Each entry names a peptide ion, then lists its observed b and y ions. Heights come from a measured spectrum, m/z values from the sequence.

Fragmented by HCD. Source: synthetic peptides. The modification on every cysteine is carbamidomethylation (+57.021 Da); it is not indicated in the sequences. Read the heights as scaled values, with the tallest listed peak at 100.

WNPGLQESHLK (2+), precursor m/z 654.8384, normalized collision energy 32
147.113/13 "y1"
260.197/6 "y2"
301.130/15 "b2"
397.256/5 "y3"
484.288/6 "y4"
504.777/100 "y9(2+)"
561.799/6 "y10(2+)"
613.330/8 "y5"
741.389/12 "y6"
854.473/7 "y7"
911.495/21 "y8"
1008.547/89 "y9"

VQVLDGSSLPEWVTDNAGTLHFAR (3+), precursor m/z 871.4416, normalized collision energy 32
175.119/6 "y1"
228.134/100 "b2"
246.156/5 "y2"
327.203/32 "b3"
393.224/10 "y3"
401.222/1 "y7(2+)"
493.762/1 "y9(2+)"
530.283/12 "y4"
643.367/6 "y5"
651.333/2 "y12(2+)"
801.437/18 "y7"
808.894/2 "y14(2+)"
857.421/30 "y15(2+)"
872.474/9 "y8"
913.963/4 "y16(2+)"
957.479/3 "y17(2+)"
986.517/21 "y9"
1029.506/4 "y19(2+)"
1087.019/3 "y20(2+)"
1101.544/14 "y10"
1125.579/1 "b11"
1143.561/4 "y21(2+)"
1193.095/2 "y22(2+)"
1202.591/43 "y11"
1301.660/20 "y12"
1487.739/11 "y13"
1616.782/3 "y14"
1713.834/34 "y15"
1826.918/1 "y16"

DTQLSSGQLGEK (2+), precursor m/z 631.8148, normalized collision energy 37
147.113/15 "y1"
217.082/20 "b2"
276.155/6 "y2"
333.177/53 "y3"
345.140/24 "b3"
359.690/1 "y7(2+)"
403.206/1 "y8(2+)"
446.261/44 "y4"
458.225/6 "b4"
545.257/1 "b5"
574.320/5 "y5"
631.341/32 "y6"
718.373/39 "y7"
805.405/100 "y8"
918.489/41 "y9"
1046.548/3 "y10"

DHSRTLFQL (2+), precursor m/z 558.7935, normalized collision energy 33
132.102/30 "y1"
253.093/9 "b2"
260.160/16 "y2"
299.141/10 "b5(2+)"
355.683/39 "b6(2+)"
407.229/5 "y3"
429.217/36 "b7(2+)"
493.246/34 "b8(2+)"
496.226/7 "b4"
501.280/10 "y8(2+)"
597.274/20 "b5"
710.358/59 "b6"
777.462/9 "y6"
857.426/100 "b7"
864.494/70 "y7"
985.485/18 "b8"

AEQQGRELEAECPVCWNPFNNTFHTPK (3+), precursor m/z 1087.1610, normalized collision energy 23
147.113/4 "y1"
201.087/6 "b2"
244.166/57 "y2"
345.213/39 "y3"
482.272/14 "y4"
601.801/62 "y10(2+)"
621.291/12 "b11(2+)"
629.341/9 "y5"
658.823/25 "y11(2+)"
701.307/29 "b12(2+)"
730.388/8 "y6"
749.833/6 "b13(2+)"
751.862/9 "y12(2+)"
799.367/26 "b14(2+)"
799.369/26 "b7"
831.878/29 "y13(2+)"
844.431/9 "y7"
879.383/28 "b15(2+)"
912.453/15 "b8"
929.938/52 "y15(2+)"
958.474/14 "y8"
972.422/20 "b16(2+)"
1009.954/18 "y16(2+)"
1029.444/36 "b17(2+)"
1041.496/39 "b9"
1109.994/12 "y18(2+)"
1112.533/16 "b10"
1202.595/100 "y10"
1241.576/52 "b11"
1316.638/34 "y11"
1401.606/48 "b12"
1458.135/14 "b24(2+)"
1502.718/15 "y12"
1597.728/18 "b14"
1662.748/13 "y13"

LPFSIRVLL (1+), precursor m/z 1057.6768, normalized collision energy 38
211.144/25 "b2"
358.213/17 "b3"
445.245/42 "b4"
500.355/17 "y4"
558.329/15 "b5"
613.440/9 "y5"
714.430/50 "b6"
813.498/12 "b7"
926.582/15 "b8"
944.593/100 "y8"

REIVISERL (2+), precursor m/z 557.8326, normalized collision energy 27
132.102/16 "y1"
286.151/17 "b2"
288.203/56 "y2"
399.235/16 "b3"
492.285/100 "b8(2+)"
498.303/16 "b4"
504.278/9 "y4"
611.388/45 "b5"
698.420/19 "b6"
716.430/15 "y6"
827.462/57 "b7"
829.514/32 "y7"
958.557/47 "y8"

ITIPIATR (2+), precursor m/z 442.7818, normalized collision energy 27
175.119/1 "y1"
215.139/15 "b2"
230.648/1 "y4(2+)"
276.167/1 "y2"
279.174/32 "y5(2+)"
328.223/1 "b3"
335.716/8 "y6(2+)"
347.204/4 "y3"
460.288/4 "y4"
557.341/100 "y5"
670.425/19 "y6"
771.472/11 "y7"

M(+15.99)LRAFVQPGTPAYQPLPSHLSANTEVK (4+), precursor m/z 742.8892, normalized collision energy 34
147.113/24 "y1"
246.181/19 "y2"
318.170/9 "b5(2+)"
367.705/10 "b6(2+)"
431.734/13 "b7(2+)"
476.271/5 "y4"
480.260/3 "b8(2+)"
488.265/4 "b4"
499.767/12 "y9(2+)"
559.295/5 "b10(2+)"
590.314/9 "y5"
591.809/32 "y11(2+)"
617.992/13 "y17(3+)"
635.333/48 "b5"
648.351/6 "y12(2+)"
661.352/7 "y6"
696.878/32 "y13(2+)"
703.363/5 "b19(3+)"
724.871/3 "b13(2+)"
734.402/78 "b6"
748.384/31 "y7"
760.907/6 "y14(2+)"
842.439/12 "y15(2+)"
861.468/15 "y8"
862.460/100 "b7"
877.957/8 "y16(2+)"
926.484/33 "y17(2+)"
998.527/6 "y9"
1054.045/11 "y20(2+)"
1054.541/15 "b19(2+)"
1085.559/9 "y10"
1117.582/11 "b10"
1182.611/37 "y11"
1295.695/7 "y12"
1392.748/40 "y13"

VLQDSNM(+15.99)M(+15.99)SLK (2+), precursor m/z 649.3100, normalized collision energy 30
147.113/50 "y1"
213.160/58 "b2"
260.197/9 "y2"
341.218/22 "b3"
347.229/15 "y3"
421.691/5 "y7(2+)"
494.264/13 "y4"
543.234/47 "y9(2+)"
599.776/26 "y10(2+)"
641.300/31 "y5"
755.343/18 "y6"
804.356/7 "b7"
842.375/48 "y7"
957.402/100 "y8"
1085.460/54 "y9"